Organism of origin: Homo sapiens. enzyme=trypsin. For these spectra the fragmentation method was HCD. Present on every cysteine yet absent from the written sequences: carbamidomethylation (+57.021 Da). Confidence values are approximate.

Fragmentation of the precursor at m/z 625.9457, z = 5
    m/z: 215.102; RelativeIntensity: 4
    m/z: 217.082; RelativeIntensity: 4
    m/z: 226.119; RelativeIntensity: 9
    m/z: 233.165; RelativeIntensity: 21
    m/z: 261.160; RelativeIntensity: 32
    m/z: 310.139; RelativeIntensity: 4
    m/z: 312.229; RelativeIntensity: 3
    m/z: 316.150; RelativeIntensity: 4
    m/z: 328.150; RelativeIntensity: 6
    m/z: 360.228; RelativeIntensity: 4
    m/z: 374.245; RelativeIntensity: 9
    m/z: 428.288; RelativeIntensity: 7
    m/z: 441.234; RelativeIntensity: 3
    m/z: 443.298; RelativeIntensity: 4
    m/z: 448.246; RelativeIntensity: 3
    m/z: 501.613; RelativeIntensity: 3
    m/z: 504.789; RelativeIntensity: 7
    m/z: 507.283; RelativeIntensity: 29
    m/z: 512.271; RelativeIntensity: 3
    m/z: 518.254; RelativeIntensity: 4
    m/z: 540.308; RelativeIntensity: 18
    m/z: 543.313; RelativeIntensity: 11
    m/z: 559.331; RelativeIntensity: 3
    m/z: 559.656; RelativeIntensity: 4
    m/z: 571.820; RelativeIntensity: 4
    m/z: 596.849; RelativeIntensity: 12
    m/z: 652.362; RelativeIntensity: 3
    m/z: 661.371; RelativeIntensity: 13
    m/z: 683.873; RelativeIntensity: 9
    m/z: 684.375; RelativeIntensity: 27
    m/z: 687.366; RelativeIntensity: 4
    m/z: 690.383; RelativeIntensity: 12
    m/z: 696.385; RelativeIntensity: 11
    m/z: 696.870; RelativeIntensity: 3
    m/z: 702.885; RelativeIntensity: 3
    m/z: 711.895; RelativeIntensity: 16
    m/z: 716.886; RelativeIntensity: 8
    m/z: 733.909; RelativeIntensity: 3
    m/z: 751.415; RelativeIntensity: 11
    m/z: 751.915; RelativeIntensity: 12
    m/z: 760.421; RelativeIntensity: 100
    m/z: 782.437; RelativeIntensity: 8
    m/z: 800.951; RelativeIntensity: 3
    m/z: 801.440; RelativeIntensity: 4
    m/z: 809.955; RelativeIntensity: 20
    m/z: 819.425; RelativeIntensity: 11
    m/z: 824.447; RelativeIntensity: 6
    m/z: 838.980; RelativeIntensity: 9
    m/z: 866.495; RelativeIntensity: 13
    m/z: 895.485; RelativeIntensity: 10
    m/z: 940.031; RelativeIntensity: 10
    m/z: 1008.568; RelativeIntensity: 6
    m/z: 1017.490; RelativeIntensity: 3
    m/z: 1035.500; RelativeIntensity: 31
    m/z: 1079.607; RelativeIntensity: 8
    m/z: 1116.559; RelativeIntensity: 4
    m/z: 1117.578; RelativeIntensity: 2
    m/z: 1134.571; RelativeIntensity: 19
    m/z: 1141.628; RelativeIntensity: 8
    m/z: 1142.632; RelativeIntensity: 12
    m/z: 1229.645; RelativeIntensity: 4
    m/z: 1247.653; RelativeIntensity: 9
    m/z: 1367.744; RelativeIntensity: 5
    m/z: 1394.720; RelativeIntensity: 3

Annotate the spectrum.
* 559.331 = y_5
* 696.385 = y_6 +H
* 824.447 = y_7 +Q
* 895.485 = y_8 +A
* 448.246 = y_8²⁺
* 1008.568 = y_9 +L
* 504.789 = y_9²⁺
* 1079.607 = y_10 +A
* 540.308 = y_10²⁺
* 596.849 = y_11²⁺ +I
* 661.371 = y_12²⁺ +E
* 711.895 = y_13²⁺ +T
* 760.421 = y_14²⁺ +P
* 507.283 = y_14³⁺
* 809.955 = y_15²⁺ +V
* 866.495 = y_16²⁺ +L
* 940.031 = y_17²⁺ +F
* 428.288 = b_4
* 543.313 = b_5 +D
* 690.383 = b_6 +F
* 819.425 = b_7 +E
* 1035.500 = b_9 +TD
* 518.254 = b_9²⁺
* 1134.571 = b_10 +V
* 1247.653 = b_11 +L
* 1394.720 = b_12 +F
* 652.362 = y_12-H2O²⁺
* 702.885 = y_13-H2O²⁺
* 751.415 = y_14-H2O²⁺
* 800.951 = y_15-H2O²⁺
* 801.440 = y_15-NH3²⁺
* 1017.490 = b_9-H2O
* 1116.559 = b_10-H2O
* 1229.645 = b_11-H2O
* 1142.632 = b_21-H2O²⁺
* 215.102 = internal-VD
* 217.082 = internal-TD
* 233.165 = internal-LF-CO
* 261.160 = internal-LF
* 310.139 = internal-PTE-H2O
* 316.150 = internal-TDV
* 328.150 = internal-PTE
* 360.228 = internal-VLF
* 374.245 = internal-LFL
* 441.234 = internal-PTEI
* 512.271 = internal-PTEIA
* 751.915 = y_14-H2O²⁺ iso1

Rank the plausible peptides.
{"KTVVDFETDVLFLVPTEIALAQHRANAK": "99%"}

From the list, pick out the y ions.
y5, y6, y7, y8, y9, y10, y11, y12, y13, y14, y15, y16 and y17.

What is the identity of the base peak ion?
m/z 760.421 is labelled y_14²⁺, which refers to the last 14 residues (PTEIALAQHRANAK), charge 2+.